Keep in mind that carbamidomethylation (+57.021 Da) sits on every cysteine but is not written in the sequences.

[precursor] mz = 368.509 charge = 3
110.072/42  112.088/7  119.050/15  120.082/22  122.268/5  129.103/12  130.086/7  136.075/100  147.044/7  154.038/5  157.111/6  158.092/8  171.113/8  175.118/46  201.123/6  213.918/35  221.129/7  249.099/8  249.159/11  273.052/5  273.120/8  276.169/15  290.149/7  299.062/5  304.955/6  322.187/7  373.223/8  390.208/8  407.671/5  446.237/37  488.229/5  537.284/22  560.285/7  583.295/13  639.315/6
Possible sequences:
- YLDEHGVDR - 98%
PTMs: none
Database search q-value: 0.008
Source protein: Aconitate hydratase A (acn, O53166)
Taxon: Mycobacterium tuberculosis
Order not shown by the fragments: Y1-E4, G6-V7
Peak identities: y1 (175.12) | y2 (290.15) | y4 (446.24) | y5 (583.30) | y1-NH3 (158.09) | y2-NH3 (273.12) | a2 (249.16) | imm H (110.07) | imm R-NH3 (112.09) | imm Y (136.08)

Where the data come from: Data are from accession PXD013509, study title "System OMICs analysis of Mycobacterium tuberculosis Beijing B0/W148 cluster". The sample analysed here came from Mycobacterium tuberculosis. Sample details: material: cells; medium: Middlebrook 7H9 with OADC; extract: whole-cell lysate, in-gel trypsin digest. Peptides were produced with trypsin as the protease. Spectra were acquired on Q Exactive.